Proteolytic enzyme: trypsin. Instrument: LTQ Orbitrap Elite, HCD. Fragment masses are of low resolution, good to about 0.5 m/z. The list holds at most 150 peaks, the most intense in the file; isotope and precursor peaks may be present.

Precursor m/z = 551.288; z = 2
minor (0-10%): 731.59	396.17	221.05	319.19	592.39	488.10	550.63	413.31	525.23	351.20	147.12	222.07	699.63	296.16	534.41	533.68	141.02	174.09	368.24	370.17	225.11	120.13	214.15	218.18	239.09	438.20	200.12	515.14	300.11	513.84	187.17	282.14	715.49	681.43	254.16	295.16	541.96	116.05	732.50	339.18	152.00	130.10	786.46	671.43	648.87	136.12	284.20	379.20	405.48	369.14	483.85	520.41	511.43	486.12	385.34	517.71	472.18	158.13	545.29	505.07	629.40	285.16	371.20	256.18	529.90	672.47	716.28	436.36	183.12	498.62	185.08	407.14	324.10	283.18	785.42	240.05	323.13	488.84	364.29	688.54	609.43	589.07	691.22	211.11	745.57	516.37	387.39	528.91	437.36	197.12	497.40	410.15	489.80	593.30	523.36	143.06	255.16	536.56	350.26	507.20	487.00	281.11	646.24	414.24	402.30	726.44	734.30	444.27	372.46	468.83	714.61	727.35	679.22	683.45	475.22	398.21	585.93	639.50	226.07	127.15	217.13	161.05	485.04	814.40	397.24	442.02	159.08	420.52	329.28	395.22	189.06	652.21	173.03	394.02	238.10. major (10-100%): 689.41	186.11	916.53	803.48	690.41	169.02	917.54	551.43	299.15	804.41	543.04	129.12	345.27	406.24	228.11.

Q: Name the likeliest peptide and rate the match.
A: GQLNPWSTAK (0.99)

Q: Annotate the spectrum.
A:
* 129.12 = y1-H2O
* 147.12 = y1
* 158.13 = a2
* 169.02 = b2-NH3
* 186.11 = b2
* 218.18 = y2
* 282.14 = b3-NH3
* 299.15 = b3
* 319.19 = y3
* 345.27 = y6++
* 395.22 = b4-H2O
* 396.17 = b4-NH3
* 397.24 = b4-NH3 M+1
* 406.24 = y4
* 407.14 = y4 M+1
* 413.31 = b4
* 414.24 = b4 M+1
* 592.39 = y5
* 593.30 = y5 M+1
* 671.43 = y6-H2O
* 689.41 = y6
* 690.41 = y6 M+1
* 785.42 = y7-H2O
* 803.48 = y7
* 804.41 = y7 M+1
* 916.53 = y8
* 917.54 = y8 M+1

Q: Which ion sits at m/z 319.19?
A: The peak at m/z 319.19 belongs to y3, i.e. the last 3 residues (TAK), charge 1+.